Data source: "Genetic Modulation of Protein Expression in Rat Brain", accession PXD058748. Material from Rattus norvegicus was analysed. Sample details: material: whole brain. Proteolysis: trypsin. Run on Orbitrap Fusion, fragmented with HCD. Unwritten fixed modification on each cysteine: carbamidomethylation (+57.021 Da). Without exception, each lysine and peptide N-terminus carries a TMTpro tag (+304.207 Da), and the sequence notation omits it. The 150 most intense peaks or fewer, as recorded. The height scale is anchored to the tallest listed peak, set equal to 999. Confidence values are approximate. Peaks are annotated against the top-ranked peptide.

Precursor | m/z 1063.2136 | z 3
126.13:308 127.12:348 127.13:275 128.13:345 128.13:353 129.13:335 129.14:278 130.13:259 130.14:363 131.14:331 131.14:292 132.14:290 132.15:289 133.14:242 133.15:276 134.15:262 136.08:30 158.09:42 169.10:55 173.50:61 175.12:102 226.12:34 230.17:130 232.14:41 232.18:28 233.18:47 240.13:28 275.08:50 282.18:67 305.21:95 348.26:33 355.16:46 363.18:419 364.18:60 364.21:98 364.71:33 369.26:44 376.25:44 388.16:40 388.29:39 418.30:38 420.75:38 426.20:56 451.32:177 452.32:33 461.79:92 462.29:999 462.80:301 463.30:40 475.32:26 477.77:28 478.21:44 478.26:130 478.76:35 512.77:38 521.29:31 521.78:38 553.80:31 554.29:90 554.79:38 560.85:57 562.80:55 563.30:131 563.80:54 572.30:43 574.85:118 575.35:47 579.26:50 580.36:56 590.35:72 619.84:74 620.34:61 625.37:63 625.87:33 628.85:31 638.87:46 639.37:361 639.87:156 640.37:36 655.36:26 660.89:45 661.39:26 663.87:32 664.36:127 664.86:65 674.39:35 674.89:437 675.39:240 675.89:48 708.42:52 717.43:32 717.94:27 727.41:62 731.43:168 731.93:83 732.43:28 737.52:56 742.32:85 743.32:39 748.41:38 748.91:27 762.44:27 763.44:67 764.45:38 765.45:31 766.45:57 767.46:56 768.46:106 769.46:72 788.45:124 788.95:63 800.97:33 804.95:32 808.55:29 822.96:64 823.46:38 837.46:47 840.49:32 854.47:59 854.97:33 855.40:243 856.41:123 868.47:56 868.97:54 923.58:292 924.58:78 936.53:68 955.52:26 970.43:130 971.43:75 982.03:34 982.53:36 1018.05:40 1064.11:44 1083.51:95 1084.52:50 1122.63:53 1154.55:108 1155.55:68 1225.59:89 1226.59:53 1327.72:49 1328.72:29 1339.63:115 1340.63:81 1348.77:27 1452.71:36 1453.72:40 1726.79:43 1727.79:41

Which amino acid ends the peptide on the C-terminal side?
The residue is arginine (R).

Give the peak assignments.
175.12 -> y1 +R | 232.14 -> y2 +G | 363.18 -> y3 +M | 478.21 -> y4 +D | 579.26 -> y5 +T | 742.32 -> y6 +Y | 855.40 -> y7 +I | 970.43 -> y8 +D | 1083.51 -> y9 +I | 1154.55 -> y10 +A | 1225.59 -> y11 +A | 1339.63 -> y12 +N | 1452.71 -> y13 +L | 1726.79 -> y15 +NC | 737.52 -> b1 +K | 369.26 -> b1^2 | 808.55 -> b2 +A | 923.58 -> b3 +D | 462.29 -> b3^2 | 574.85 -> b5^2 +PQ | 639.37 -> b6^2 +E | 1348.77 -> b7 +A | 674.89 -> b7^2 | 731.43 -> b8^2 +I | 788.45 -> b9^2 +N | 868.47 -> b10^2 +C | 982.03 -> b12^2 +LN | 158.09 -> y1-NH3 | 226.12 -> int PQ | 275.08 -> int NC | 355.16 -> int PQE | 388.16 -> int INC | 426.20 -> int PQEA | 136.08 -> Imm-Y | 305.21 -> intact tag | 126.13 -> tag reporter | 127.12 -> tag reporter | 127.13 -> tag reporter | 128.13 -> tag reporter | 128.13 -> tag reporter | 129.13 -> tag reporter | 129.14 -> tag reporter | 130.13 -> tag reporter | 130.14 -> tag reporter | 131.14 -> tag reporter | 131.14 -> tag reporter | 132.14 -> tag reporter | 132.15 -> tag reporter | 133.14 -> tag reporter | 133.15 -> tag reporter | 134.15 -> tag reporter | 364.18 -> y3 M+1 | 462.80 -> b3^2 M+1 | 463.30 -> b3^2 M+2 | 575.35 -> b5^2 M+1 | 639.87 -> b6^2 M+1 | 640.37 -> b6^2 M+2 | 675.39 -> b7^2 M+1 | 675.89 -> b7^2 M+2 | 731.93 -> b8^2 M+1 | 732.43 -> b8^2 M+2 | 743.32 -> y6 M+1 | 788.95 -> b9^2 M+1 | 856.41 -> y7 M+1 | 868.97 -> b10^2 M+1 | 924.58 -> b3 M+1 | 971.43 -> y8 M+1 | 982.53 -> b12^2 M+1 | 1084.52 -> y9 M+1 | 1155.55 -> y10 M+1 | 1226.59 -> y11 M+1 | 1340.63 -> y12 M+1 | 1453.72 -> y13 M+1 | 1727.79 -> y15 M+1

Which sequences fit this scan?
KADPQEAINCLNAAIDIYTDMGR
Probability: 99%
Next best: none found
Likely also present: AVDHINSTIAPALISSGLSVVEQEK/3 at m/z 1062.93, with 451.32 -> y1 | 475.32 -> b2 | 580.36 -> y2 | 590.35 -> b3 | 708.42 -> y3 | 727.41 -> b4 | 837.46 -> y4 | 840.49 -> b5 | 936.53 -> y5 | 1122.63 -> y7